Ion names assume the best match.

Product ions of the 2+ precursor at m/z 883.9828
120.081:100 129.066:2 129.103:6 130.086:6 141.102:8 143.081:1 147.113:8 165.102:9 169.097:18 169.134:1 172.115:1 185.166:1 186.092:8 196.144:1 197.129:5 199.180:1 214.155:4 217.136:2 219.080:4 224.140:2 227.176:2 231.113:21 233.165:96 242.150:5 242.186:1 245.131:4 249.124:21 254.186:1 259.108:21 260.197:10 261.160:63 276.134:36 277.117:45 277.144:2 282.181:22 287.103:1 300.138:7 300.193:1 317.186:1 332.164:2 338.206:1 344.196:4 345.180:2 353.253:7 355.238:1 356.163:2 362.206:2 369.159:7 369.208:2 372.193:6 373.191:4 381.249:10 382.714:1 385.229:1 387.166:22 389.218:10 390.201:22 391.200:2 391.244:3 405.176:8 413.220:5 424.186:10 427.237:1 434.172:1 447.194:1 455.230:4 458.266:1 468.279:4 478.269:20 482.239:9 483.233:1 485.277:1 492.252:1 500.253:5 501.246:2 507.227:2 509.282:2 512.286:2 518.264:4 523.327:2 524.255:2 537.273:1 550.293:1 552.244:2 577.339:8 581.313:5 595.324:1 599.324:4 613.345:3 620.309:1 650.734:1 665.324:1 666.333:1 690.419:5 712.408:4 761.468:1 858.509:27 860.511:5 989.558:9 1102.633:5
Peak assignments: y1 +K = 147.113 | y2 +L = 260.197 | y3 +M = 391.244 | y4 +S = 478.269 | y5 +V = 577.339 | y6 +L = 690.419 | y7 +A = 761.468 | y8 +P = 858.509 | y9 +M = 989.558 | y10 +L = 1102.633 | b2 +IF = 261.160 | b3 +E = 390.201 | b4 +F = 537.273 | b5 +Q = 665.324 | y1-H2O = 129.103 | y1-NH3 = 130.086 | y2-H2O = 242.186 | b3-H2O = 372.193 | a2 = 233.165 | a3 = 362.206 | internal-PA-CO = 141.102 | internal-PA = 169.097 | internal-QL-CO = 214.155 | internal-LM-CO = 217.136 | internal-SM = 219.080 | internal-QL = 242.150 | internal-LM = 245.131 | internal-FE-CO = 249.124 | internal-FE-H2O = 259.108 | internal-FQ = 276.134 | internal-FE = 277.117 | internal-PAL = 282.181 | internal-MPA = 300.138 | internal-LVS = 300.193 | internal-SML = 332.164 | internal-QLM = 373.191 | internal-PALV = 381.249 | internal-EFQ-H2O = 387.166 | internal-FQL = 389.218 | internal-EFQ = 405.176 | internal-LMPA = 413.220 | internal-FEF = 424.186 | internal-PALVS = 468.279 | internal-EFQL = 518.264 | internal-FEFQ = 552.244 | internal-PALVSM = 599.324 | Imm-F = 120.081
Top candidate: IFEFQLMPALVSMLK - 99%
Modifications: none; Formula: C84H135N17O20S2; Precursor error: -0.0 ppm; Explained intensity: 82%; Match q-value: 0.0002; Measured neutral mass: 1765.951 Da; Order taken from the database: I1-F2

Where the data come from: Biological source: Homo sapiens. Recorded for this sample: strain: HEK293T; material: cells; genotype: control shRNA; extract: anti-FLAG immunoprecipitation. The proteins had been digested by trypsin. Data were collected with HCD fragmentation on Q Exactive.